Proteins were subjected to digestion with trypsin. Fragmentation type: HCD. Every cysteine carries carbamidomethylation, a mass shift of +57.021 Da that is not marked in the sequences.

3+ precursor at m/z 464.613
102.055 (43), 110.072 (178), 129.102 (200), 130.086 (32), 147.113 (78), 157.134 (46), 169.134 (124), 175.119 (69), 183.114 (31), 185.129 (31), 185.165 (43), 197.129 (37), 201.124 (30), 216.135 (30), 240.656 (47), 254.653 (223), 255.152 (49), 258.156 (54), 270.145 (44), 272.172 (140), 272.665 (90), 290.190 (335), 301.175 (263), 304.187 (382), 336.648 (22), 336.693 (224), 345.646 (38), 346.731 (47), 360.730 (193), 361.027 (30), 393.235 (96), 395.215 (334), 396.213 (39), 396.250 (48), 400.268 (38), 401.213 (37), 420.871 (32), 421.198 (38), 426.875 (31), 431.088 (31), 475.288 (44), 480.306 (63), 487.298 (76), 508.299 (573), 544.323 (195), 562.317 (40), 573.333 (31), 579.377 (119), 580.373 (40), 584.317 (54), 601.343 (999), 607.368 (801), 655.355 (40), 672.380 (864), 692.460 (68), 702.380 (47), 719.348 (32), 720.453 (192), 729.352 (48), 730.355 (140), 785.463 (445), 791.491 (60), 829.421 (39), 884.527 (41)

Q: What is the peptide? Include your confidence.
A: TRHLVLAGGSKPR (prob. 0.99)

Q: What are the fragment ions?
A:
* 175.119 = y1
* 272.172 = y2
* 400.268 = y3
* 487.298 = y4
* 544.323 = y5
* 272.665 = y5++
* 601.343 = y6
* 301.175 = y6++
* 672.380 = y7
* 336.693 = y7++
* 785.463 = y8
* 393.235 = y8++
* 884.527 = y9
* 258.156 = b2
* 395.215 = b3
* 508.299 = b4
* 254.653 = b4++
* 607.368 = b5
* 304.187 = b5++
* 720.453 = b6
* 360.730 = b6++
* 791.491 = b7
* 396.250 = b7++
* 584.317 = y6-NH3
* 655.355 = y7-NH3
* 480.306 = a4
* 579.377 = a5
* 692.460 = a6
* 157.134 = internal LA-CO
* 185.129 = internal LA
* 216.135 = internal SK
* 110.072 = imm. H